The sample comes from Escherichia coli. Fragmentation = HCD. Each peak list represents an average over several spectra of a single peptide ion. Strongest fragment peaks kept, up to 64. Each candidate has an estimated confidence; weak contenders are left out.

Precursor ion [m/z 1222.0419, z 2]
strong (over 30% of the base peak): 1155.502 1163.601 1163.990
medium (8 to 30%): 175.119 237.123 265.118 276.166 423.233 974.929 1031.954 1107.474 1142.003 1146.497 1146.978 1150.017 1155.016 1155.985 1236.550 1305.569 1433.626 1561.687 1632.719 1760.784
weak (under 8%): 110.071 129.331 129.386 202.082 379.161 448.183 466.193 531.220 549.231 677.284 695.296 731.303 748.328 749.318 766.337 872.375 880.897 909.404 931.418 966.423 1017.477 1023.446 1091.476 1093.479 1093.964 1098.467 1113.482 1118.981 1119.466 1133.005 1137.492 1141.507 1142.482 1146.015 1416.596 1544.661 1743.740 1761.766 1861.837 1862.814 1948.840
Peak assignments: y1 +R (175.119) | y2 +T (276.166) | y3 +F (423.233) | b2 +TY (265.118) | b3 +N (379.161) | b4 +S (466.193) | b6 +TQ (695.296) | b7 +A (766.337) | b4-H2O (448.183) | b5-H2O (549.231) | b6-H2O (677.284) | b7-H2O (748.328) | a2 (237.123) | imm. H (110.071)
Assignment: TYNSTQAQQC[Carbamidomethyl]PTETHIC[Carbamidomethyl]FTR
Confidence in the match: 0.90
Calculated monoisotopic mass: 2442.0692 Da
Share of listed intensity explained: 17%
Cleavages seen: 8 of 19